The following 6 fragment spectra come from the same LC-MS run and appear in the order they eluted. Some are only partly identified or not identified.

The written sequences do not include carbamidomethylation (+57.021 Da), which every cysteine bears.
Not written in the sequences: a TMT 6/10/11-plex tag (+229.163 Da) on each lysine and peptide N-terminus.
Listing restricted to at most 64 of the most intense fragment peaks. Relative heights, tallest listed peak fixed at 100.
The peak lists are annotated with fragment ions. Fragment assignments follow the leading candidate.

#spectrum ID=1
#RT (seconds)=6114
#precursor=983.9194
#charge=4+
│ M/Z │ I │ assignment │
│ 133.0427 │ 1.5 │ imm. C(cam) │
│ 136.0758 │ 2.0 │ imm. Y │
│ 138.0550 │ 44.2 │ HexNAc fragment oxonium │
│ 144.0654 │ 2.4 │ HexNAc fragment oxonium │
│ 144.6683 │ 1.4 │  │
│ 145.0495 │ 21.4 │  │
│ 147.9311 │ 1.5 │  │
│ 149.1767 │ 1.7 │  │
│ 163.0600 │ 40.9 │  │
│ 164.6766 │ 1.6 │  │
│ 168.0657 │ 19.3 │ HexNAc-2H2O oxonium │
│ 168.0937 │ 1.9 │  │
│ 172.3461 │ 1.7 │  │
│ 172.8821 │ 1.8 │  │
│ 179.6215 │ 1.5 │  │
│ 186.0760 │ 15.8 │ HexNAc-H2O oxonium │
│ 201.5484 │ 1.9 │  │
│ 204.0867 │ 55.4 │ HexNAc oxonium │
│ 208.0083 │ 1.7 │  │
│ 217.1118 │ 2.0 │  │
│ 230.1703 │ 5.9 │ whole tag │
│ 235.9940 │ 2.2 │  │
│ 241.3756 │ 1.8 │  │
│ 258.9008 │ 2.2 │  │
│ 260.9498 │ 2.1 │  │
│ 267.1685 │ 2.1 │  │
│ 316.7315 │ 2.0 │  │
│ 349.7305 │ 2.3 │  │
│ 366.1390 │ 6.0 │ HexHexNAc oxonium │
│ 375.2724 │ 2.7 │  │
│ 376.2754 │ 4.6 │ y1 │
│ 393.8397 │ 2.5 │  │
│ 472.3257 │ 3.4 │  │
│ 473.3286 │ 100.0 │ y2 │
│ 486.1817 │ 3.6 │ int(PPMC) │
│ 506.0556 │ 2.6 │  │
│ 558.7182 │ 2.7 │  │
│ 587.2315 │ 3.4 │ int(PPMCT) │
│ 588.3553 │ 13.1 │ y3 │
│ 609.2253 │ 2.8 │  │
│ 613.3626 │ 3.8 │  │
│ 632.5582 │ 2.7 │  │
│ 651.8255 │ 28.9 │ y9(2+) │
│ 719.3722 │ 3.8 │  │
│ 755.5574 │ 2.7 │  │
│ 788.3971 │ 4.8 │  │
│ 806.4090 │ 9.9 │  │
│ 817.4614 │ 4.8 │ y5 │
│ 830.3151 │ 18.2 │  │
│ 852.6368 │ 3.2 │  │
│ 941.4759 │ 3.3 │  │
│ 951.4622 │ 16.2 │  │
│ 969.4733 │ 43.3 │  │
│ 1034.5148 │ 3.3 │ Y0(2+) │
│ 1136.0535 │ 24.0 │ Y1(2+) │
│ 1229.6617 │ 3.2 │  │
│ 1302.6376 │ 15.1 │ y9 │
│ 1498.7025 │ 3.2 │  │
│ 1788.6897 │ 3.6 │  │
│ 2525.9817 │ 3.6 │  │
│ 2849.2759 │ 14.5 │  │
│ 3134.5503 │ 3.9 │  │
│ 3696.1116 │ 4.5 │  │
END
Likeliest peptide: N[Glycan:HexNAc2Hex9]ATSYPPMCTQDPK
ID confidence: 90%

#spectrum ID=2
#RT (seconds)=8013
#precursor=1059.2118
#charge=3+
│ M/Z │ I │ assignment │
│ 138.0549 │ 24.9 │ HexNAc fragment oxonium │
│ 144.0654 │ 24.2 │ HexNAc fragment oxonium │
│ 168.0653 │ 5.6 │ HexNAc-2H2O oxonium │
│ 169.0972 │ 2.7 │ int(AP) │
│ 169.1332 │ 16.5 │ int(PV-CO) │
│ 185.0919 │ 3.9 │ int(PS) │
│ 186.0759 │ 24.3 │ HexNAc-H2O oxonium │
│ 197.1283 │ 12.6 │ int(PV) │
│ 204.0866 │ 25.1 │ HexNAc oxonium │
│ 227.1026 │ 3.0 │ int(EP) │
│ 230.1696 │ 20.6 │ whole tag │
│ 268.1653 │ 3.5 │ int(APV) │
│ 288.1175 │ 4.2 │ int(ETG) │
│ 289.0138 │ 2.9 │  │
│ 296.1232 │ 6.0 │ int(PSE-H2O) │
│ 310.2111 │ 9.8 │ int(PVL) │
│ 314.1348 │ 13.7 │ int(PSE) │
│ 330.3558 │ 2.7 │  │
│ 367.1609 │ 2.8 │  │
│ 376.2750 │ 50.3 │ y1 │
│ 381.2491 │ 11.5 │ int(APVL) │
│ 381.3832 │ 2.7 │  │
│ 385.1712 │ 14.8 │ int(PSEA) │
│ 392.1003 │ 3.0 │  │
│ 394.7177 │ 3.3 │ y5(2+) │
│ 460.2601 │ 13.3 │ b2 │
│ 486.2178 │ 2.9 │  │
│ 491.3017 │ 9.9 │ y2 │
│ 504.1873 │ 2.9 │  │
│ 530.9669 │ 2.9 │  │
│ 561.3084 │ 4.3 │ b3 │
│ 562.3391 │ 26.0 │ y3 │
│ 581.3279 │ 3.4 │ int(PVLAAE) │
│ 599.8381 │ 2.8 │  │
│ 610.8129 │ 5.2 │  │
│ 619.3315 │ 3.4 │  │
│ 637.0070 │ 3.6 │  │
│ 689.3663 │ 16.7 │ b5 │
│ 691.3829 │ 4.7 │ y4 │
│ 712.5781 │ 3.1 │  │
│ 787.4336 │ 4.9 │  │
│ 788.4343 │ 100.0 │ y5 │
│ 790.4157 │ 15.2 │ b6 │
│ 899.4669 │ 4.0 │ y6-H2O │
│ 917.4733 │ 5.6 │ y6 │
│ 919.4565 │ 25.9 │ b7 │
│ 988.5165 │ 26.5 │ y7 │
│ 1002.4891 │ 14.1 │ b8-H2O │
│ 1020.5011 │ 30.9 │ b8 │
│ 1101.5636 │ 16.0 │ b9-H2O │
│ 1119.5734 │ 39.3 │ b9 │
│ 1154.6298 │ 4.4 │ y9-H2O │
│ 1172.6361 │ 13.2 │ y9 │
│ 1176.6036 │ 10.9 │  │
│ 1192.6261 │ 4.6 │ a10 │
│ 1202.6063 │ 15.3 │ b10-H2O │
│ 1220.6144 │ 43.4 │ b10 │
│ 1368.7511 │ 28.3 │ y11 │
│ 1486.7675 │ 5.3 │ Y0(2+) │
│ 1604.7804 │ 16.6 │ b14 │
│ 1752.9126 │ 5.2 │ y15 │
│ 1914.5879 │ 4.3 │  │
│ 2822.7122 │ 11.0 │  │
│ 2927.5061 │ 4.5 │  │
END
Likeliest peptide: TETGATETVTPSEAPVLAAEPEADK + O-linked sugar of composition HexNAc1 (+203.079 Da) (site open)
ID confidence: 90%

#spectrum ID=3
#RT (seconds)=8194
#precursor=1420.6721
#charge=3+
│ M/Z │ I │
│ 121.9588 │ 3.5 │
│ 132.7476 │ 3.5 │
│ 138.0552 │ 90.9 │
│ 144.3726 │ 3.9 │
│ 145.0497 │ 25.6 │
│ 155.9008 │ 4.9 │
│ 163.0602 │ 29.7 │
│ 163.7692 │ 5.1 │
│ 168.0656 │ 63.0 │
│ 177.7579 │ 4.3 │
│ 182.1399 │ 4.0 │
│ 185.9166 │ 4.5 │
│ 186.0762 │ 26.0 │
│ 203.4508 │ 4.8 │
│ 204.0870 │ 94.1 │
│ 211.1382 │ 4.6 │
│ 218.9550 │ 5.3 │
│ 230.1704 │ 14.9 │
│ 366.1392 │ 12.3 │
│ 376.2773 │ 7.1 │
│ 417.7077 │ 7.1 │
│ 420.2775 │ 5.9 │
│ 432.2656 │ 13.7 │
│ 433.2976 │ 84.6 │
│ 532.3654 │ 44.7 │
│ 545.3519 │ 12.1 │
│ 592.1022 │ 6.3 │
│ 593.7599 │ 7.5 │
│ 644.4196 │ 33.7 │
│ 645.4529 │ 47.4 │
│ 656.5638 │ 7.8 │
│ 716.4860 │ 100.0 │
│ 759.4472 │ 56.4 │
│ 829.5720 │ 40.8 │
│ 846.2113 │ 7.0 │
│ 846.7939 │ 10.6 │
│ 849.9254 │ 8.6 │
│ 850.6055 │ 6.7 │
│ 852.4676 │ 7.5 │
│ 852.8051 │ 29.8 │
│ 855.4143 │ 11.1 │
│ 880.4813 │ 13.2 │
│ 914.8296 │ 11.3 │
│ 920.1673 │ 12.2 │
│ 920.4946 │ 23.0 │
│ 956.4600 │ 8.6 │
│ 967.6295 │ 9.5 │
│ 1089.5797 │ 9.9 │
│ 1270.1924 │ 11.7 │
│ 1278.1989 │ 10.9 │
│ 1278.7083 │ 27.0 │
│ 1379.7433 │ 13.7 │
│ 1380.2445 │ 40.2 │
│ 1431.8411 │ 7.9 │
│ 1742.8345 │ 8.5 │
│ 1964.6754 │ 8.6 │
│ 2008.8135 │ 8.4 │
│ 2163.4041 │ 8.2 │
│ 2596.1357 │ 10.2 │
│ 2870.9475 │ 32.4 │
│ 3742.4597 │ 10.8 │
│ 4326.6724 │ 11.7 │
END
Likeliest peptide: no confident match

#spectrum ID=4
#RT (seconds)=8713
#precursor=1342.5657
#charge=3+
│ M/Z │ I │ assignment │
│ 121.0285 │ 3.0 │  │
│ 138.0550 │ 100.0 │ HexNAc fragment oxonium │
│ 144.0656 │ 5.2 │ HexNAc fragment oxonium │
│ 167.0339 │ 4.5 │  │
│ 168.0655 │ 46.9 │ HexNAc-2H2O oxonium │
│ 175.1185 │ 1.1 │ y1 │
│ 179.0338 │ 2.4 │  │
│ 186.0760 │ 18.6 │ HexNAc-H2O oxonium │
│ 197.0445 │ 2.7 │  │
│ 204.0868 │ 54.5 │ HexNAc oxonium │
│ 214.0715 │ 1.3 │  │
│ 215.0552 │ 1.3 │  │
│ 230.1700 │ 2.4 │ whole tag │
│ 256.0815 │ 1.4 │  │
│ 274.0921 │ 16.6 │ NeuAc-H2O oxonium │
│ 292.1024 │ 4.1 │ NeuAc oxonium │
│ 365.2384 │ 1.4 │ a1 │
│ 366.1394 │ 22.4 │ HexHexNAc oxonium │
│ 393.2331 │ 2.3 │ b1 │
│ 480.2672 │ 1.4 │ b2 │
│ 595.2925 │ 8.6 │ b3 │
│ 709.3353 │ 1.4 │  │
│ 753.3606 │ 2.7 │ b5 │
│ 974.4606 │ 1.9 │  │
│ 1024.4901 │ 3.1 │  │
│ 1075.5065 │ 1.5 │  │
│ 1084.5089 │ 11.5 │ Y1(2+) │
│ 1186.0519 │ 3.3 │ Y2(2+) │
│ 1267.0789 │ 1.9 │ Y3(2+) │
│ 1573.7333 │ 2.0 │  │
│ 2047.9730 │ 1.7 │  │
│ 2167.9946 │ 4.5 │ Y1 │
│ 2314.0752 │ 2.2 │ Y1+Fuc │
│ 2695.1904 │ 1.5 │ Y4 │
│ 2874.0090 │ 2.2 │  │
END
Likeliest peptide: YSDGTPVN[Glycan:HexNAc4Hex5Fuc1NeuAc1]YTNWYR selected as M+1
ID confidence: 90%

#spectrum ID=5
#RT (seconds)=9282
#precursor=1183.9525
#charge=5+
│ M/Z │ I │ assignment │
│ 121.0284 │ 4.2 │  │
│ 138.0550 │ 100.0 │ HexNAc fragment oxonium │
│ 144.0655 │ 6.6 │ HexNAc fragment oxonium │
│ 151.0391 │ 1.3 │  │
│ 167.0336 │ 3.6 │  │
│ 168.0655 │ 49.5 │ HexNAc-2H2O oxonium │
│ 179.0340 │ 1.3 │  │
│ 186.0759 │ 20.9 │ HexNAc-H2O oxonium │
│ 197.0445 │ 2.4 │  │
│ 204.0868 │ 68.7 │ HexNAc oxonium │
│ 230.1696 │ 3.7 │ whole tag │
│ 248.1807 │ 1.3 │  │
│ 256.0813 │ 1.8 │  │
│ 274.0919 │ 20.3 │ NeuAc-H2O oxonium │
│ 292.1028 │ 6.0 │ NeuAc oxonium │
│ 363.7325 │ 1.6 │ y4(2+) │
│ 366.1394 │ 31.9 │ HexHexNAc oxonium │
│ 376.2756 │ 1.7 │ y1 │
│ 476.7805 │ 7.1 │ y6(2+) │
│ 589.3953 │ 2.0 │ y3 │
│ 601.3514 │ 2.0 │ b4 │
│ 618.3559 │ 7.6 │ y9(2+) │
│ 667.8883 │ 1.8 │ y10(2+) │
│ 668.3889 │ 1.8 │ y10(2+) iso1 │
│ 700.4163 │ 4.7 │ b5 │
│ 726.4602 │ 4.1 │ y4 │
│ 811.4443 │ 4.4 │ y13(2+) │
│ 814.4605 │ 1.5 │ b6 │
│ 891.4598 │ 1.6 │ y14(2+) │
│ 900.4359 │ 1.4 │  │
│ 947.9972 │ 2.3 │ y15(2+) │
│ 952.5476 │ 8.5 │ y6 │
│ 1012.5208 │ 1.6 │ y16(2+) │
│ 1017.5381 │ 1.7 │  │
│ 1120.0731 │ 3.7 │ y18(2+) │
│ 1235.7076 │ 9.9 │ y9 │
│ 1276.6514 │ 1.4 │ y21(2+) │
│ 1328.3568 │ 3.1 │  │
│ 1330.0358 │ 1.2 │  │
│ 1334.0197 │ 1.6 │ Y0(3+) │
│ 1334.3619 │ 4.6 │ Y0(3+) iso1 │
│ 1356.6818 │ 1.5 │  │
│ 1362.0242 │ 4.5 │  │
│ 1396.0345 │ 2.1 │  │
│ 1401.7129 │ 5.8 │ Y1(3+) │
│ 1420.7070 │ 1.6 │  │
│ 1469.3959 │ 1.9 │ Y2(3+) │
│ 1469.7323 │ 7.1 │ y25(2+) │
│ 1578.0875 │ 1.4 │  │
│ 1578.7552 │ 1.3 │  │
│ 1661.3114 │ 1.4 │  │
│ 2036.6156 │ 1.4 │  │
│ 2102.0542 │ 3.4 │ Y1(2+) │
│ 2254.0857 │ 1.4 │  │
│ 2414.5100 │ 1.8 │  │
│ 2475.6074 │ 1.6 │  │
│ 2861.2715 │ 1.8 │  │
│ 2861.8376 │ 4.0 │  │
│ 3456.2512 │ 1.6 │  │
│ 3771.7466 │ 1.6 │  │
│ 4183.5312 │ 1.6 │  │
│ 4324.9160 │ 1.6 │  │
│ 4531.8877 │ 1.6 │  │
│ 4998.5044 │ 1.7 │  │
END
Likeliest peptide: SLGNVN[Glycan:HexNAc4Hex5NeuAc1]FTVSAEALESQELCGTEVPSVPEHGRK selected as M+2
ID confidence: 90%

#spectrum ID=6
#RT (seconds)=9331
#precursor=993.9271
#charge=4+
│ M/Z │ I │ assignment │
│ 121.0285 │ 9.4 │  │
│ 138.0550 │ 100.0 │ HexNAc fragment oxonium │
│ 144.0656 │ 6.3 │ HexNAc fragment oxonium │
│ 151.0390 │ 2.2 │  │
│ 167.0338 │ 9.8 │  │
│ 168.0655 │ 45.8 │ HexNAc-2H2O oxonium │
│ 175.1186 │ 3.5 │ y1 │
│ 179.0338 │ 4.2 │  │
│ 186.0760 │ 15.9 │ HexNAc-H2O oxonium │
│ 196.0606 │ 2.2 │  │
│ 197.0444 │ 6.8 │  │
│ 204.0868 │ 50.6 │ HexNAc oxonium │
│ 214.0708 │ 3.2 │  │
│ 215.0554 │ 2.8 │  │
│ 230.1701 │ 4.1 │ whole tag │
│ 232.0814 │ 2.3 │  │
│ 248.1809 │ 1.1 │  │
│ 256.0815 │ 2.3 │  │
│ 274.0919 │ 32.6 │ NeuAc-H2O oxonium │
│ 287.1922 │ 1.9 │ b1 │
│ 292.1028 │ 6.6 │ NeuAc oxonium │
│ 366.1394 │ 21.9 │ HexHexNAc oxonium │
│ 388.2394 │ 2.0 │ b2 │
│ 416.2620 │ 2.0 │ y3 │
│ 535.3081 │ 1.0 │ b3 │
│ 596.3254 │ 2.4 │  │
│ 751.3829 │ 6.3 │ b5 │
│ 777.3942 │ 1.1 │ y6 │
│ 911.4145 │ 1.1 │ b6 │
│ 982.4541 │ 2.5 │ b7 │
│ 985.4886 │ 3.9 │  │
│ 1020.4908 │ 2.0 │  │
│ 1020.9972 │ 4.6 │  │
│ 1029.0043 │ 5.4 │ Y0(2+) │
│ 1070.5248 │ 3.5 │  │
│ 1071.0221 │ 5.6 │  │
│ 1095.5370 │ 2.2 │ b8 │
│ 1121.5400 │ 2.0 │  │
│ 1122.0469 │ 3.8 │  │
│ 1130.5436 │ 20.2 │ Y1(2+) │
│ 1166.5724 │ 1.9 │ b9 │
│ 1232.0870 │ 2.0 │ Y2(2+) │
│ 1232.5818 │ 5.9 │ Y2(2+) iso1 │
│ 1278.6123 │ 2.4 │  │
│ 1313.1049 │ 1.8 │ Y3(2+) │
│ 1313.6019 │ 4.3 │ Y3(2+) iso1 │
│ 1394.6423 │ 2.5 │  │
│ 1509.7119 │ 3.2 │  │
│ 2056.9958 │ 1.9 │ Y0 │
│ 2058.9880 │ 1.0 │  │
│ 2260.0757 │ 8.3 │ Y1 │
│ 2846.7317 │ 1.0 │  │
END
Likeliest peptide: GTFTDCALAN[Glycan:HexNAc4Hex5NeuAc1]MTEQIR selected as M+2
ID confidence: 90%

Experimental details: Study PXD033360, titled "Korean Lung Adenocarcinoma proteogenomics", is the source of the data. Sampled organism(s): Homo sapiens. Proteogenomic study of lung adenocarcinoma in never-smokers lacking EGFR and ALK alterations, integrating genome, transcriptome and TMT-based proteome and phosphoproteome of tumors and adjacent normal tissue. Tumors were classified into proliferation, immune, angiogenesis and metabolism subgroups with distinct outcomes. Each run is one high-pH fraction of a TMT 10-plex set mixing several patients' samples. Recorded for this sample: material: lung tissue; clinical group: never-smoker lung adenocarcinoma without EGFR or ALK alteration; extract: tryptic peptides, high-pH reversed-phase fraction, global proteome; fraction: 5. Cleaved with trypsin. Data were collected with HCD fragmentation on Q Exactive.